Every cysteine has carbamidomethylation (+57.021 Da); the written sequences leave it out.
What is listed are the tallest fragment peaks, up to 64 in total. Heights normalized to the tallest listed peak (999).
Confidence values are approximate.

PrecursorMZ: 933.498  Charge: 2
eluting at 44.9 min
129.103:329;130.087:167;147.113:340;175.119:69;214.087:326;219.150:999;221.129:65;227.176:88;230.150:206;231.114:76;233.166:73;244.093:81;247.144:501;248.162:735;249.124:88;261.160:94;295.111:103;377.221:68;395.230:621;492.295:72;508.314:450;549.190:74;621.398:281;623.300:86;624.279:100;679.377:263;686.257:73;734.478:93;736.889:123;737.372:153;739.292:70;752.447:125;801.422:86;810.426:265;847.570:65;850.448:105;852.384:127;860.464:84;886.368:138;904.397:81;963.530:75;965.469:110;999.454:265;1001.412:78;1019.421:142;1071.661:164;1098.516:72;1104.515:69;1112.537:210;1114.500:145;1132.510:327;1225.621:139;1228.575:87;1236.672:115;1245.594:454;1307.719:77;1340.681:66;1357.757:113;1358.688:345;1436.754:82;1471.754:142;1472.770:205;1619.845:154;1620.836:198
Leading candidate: FVFDGNDHSLIILFTK
Reliability: confident
Chemical formula: C89H132N20O24
Monoisotopic mass: 1864.9723 Da
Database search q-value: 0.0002
Observed mass: 1864.981 Da
Peak labels: [(219.15, "a2"), (248.16, "y2"), (395.23, "y3"), (247.14, "b2"), (1245.59, "b11"), (508.31, "y4"), (1358.69, "b12"), (147.11, "y1"), (129.10, "y1-H2O"), (1132.51, "b10"), (621.40, "y5"), (810.43, "y14++"), (679.38, "y12++"), (230.15, "y2-H2O"), (1472.77, "y13"), (1620.84, "y14 isotope"), (130.09, "y1-NH3"), (1071.66, "y9"), (1619.85, "y14"), (1114.50, "b10-H2O"), (1471.75, "b13"), (1019.42, "b9"), (736.89, "y13++"), (1357.76, "y12"), (261.16, "int LF"), (734.48, "y6"), (227.18, "int LI"), (249.12, "int FT"), (1228.58, "b11-NH3"), (623.30, "b11++"), (801.42, "y14-H2O++"), (1001.41, "b9-H2O"), (231.11, "int FT-H2O"), (233.17, "int LF-CO"), (1104.52, "a10"), (377.22, "y3-H2O"), (1340.68, "b12-H2O"), (221.13, "int FT-CO"), (847.57, "y7")]

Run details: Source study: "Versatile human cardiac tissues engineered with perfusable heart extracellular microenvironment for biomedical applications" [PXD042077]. Taxon: Sus scrofa domesticus. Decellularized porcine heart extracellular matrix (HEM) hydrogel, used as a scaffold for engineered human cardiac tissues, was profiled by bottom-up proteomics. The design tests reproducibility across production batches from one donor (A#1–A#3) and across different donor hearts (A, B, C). Recorded for this sample: material: decellularized heart extracellular matrix hydrogel. The protease here was trypsin. Peptides were fragmented with HCD and the spectra were recorded on Q Exactive HF.